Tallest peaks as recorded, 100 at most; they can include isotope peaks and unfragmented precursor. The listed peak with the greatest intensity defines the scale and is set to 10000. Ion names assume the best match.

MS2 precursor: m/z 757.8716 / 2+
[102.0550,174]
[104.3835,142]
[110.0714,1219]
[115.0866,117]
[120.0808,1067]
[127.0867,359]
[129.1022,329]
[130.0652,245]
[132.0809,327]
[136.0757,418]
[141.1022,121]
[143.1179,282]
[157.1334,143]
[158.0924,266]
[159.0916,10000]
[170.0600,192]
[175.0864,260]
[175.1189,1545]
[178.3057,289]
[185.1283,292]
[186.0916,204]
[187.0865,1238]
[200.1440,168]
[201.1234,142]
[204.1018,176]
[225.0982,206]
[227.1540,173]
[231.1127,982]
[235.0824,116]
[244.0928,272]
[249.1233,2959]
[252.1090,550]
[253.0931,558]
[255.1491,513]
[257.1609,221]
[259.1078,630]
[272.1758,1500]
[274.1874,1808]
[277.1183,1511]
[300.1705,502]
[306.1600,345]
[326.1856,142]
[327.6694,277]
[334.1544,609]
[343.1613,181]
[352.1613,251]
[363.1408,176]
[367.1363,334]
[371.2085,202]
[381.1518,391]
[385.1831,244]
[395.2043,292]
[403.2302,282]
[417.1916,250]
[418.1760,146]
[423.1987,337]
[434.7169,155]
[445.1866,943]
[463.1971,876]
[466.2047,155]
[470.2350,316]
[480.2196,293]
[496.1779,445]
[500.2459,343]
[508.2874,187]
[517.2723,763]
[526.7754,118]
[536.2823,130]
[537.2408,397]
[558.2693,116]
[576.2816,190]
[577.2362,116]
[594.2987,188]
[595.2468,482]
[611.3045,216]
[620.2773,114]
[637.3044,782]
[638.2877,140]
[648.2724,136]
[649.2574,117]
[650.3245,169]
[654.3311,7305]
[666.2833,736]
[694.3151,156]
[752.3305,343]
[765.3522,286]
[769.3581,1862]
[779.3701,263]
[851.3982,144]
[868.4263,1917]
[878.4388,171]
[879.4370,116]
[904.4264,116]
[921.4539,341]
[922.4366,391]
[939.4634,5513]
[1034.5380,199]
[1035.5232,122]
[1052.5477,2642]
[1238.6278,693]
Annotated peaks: y1 = 175.1189 | y2 = 274.1874 | y3 = 403.2302 | y4 = 517.2723 | y5 = 654.3311 | y6 = 769.3581 | y6++ = 385.1831 | y7 = 868.4263 | y7++ = 434.7169 | y8 = 939.4634 | y8++ = 470.2350 | y9 = 1052.5477 | y9++ = 526.7754 | y10 = 1238.6278 | b2 = 277.1183 | b3 = 463.1971 | b4 = 576.2816 | y1-NH3 = 158.0924 | y2-NH3 = 257.1609 | y4-NH3 = 500.2459 | y5-NH3 = 637.3044 | y6-NH3 = 752.3305 | y7-NH3 = 851.3982 | y8-H2O = 921.4539 | y8-NH3 = 922.4366 | y9-H2O = 1034.5380 | y9-NH3 = 1035.5232 | y10-NH3++ = 611.3045 | b2-H2O = 259.1078 | b3-H2O = 445.1866 | b4-H2O = 558.2693 | a1 = 102.0550 | a2 = 249.1233 | internal-IA-CO = 157.1334 | internal-IA = 185.1283 | internal-DH-CO = 225.0982 | internal-NE = 244.0928 | internal-HN = 252.1090 | internal-DH = 253.0931 | internal-WI-CO = 272.1758 | internal-WI = 300.1705 | internal-FW-CO = 306.1600 | internal-FW = 334.1544 | internal-NEV = 343.1613 | internal-VDH = 352.1613 | internal-HNE-H2O = 363.1408 | internal-DHN = 367.1363 | internal-WIA = 371.2085 | internal-HNE = 381.1518 | internal-AVDH = 423.1987 | internal-VDHN = 466.2047 | internal-HNEV = 480.2196 | internal-DHNE = 496.1779 | imm H = 110.0714 | imm F = 120.0808 | imm W = 159.0916
Putative peptide: EFWIAVDHNEVR (prob. 99%)
Modifications: none; Calculated monoisotopic mass: 1513.7314 Da; Intensity explained: 82%; Bond coverage: 10 of 11; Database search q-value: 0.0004; Neutral mass: 1513.729 Da; Stretches of unproven order: E1-F2

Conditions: Organism(s): Scylla paramamosain. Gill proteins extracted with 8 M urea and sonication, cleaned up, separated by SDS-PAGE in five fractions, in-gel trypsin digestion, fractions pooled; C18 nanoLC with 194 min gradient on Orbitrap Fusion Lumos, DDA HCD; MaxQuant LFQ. Peptides were generated by digestion with trypsin. Instrument: Orbitrap Fusion Lumos, HCD.